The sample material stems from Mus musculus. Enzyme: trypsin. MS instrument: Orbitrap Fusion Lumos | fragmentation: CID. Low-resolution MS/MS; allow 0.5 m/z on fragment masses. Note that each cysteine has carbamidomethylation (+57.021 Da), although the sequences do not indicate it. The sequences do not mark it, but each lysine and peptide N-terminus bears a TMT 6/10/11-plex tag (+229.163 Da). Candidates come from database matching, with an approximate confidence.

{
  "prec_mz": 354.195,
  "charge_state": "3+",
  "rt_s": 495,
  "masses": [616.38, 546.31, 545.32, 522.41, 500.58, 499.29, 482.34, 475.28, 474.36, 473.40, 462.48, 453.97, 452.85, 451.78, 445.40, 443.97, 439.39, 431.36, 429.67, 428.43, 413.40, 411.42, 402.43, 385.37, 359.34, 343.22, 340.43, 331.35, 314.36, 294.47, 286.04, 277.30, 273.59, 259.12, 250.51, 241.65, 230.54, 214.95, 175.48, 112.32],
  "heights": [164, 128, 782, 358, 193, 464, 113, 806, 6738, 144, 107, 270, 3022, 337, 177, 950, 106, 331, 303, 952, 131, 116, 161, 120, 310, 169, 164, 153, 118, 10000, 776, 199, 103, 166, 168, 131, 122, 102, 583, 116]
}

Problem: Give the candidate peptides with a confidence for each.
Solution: EDAANRR
Posterior probability: 0.99
Also possible: none close

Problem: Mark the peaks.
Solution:
| m/z | ion |
|---|---|
| 294.47 | y5^2+ |
| 359.34 | b1 |
| 474.36 | b2 |
| 545.32 | b3 |
| 443.97 | b6^2+ |
| 428.43 | y3-17 |
| 499.29 | y4-17 |
| 475.28 | b2 iso1 |
| 546.31 | b3 iso1 |

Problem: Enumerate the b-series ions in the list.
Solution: b1, b2, b3 and b6.

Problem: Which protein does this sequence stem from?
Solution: Gelsolin (Gsn, P13020), residues 288 to 294.

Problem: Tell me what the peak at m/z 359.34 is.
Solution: The identity of the m/z 359.34 peak is b1: the first residue (E), charge 1+.